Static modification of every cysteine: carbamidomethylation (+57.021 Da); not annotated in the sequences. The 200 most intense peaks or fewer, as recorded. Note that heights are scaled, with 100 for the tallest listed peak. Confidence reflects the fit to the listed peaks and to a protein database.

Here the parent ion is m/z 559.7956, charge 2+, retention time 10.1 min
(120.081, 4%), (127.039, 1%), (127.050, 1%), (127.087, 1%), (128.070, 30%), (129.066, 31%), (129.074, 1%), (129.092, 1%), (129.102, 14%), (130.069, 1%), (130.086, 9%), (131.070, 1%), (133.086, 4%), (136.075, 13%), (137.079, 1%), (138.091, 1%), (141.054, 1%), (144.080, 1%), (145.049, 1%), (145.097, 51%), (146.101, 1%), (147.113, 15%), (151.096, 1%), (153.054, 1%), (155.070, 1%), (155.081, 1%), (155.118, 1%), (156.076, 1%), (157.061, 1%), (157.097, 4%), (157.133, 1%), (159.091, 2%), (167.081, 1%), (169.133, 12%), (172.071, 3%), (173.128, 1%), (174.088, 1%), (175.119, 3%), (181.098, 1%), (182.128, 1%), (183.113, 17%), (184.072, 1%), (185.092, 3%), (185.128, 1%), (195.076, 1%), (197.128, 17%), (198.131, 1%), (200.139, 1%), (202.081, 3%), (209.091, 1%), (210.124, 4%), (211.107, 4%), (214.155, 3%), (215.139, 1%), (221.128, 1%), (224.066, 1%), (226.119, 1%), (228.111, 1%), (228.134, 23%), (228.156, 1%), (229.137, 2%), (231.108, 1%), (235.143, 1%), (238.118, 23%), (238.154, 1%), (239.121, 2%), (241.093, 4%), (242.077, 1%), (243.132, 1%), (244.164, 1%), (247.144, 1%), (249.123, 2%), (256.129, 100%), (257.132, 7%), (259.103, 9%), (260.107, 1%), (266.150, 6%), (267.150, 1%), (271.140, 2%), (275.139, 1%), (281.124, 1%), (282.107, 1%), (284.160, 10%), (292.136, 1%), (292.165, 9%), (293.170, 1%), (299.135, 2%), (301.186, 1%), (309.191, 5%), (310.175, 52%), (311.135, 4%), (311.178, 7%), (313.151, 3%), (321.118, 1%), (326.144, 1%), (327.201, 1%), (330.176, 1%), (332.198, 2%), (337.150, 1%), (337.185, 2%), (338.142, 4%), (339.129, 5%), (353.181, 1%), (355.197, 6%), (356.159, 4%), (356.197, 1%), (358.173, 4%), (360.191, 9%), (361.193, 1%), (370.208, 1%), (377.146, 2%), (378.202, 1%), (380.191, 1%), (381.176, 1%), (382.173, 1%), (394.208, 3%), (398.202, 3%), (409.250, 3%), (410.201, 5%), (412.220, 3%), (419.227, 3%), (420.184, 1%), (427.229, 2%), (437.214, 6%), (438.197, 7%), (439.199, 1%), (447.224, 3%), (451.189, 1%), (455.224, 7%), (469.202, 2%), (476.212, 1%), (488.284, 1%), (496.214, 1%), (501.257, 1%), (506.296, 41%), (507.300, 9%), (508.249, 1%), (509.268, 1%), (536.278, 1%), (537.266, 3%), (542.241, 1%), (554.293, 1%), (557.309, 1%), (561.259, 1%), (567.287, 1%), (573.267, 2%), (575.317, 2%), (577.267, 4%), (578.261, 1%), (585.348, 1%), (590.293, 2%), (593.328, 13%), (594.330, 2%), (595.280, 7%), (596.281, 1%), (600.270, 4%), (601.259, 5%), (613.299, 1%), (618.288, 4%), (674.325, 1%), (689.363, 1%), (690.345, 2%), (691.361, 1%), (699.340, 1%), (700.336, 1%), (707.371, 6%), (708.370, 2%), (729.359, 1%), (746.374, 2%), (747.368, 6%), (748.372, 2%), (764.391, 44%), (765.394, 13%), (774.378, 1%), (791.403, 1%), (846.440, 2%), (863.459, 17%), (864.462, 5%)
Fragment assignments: 147.113 [y1], 310.175 [y2], 506.296 [y4], 593.328 [y5], 707.371 [y6], 764.391 [y7], 863.459 [y8], 128.070 [b1], 256.129 [b2], 355.197 [b3], 412.220 [b4], 613.299 [b6], 129.102 [y1-H2O], 130.086 [y1-NH3], 292.165 [y2-H2O], 488.284 [y4-H2O], 575.317 [y5-H2O], 689.363 [y6-H2O], 690.345 [y6-NH3], 746.374 [y7-H2O], 747.368 [y7-NH3], 846.440 [y8-NH3], 238.118 [b2-H2O], 337.185 [b3-H2O], 394.208 [b4-H2O], 508.249 [b5-H2O], 595.280 [b6-H2O], 791.403 [b8-H2O], 228.134 [a2], 327.201 [a3], 157.097 [int. VG], 167.081 [int. SP-H2O], 169.133 [int. PV-CO], 172.071 [int. GN], 174.088 [int. NS-CO], 184.072 [int. NS-H2O], 185.092 [int. SP], 197.128 [int. PV], 202.081 [int. NS], 241.093 [int. GNS-H2O], 259.103 [int. GNS], 266.150 [int. SPV-H2O], 271.140 [int. VGN], 281.124 [int. NSP-H2O], 284.160 [int. SPV], 299.135 [int. NSP], 356.159 [int. GNSP], 358.173 [int. VGNS], 360.191 [int. PVY], 398.202 [int. NSPV], 447.224 [int. SPVY], 136.075 [imm(Y)], 129.074 [b1 iso1], 137.079 [imm(Y) iso1], 198.131 [int. PV iso1], 229.137 [a2 iso1], 239.121 [b2-H2O iso1], 257.132 [b2 iso1], 260.107 [int. GNS iso1], 267.150 [int. SPV-H2O iso1], 293.170 [y2-H2O iso1], 311.178 [y2 iso1], 356.197 [b3 iso1], 361.193 [int. PVY iso1], 507.300 [y4 iso1], 594.330 [y5 iso1], 596.281 [b6-H2O iso1], 708.370 [y6 iso1], 748.372 [y7-NH3 iso1], 765.394 [y7 iso1], 864.462 [y8 iso1]
Potential peptides:
* (fo)-VQVGNSPVYK (high)
Modifications: formylation on the N-terminus | Precursor error: -0.1 ppm | Intensity explained: 70% | Bond coverage: 8 of 9 | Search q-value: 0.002 | Neutral mass: 1117.577 Da | Order not shown by the fragments: P7-V8

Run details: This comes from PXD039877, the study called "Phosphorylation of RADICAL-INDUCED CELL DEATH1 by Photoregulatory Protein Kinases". Sample: Arabidopsis thaliana. Recorded for this sample: material: recombinant GST-RCD1 protein; treatment: in vitro kinase assay with GST-PPK3; extract: TiO2 phosphopeptide enrichment. Proteolytic enzyme: trypsin. Acquisition: HCD on Q Exactive HF.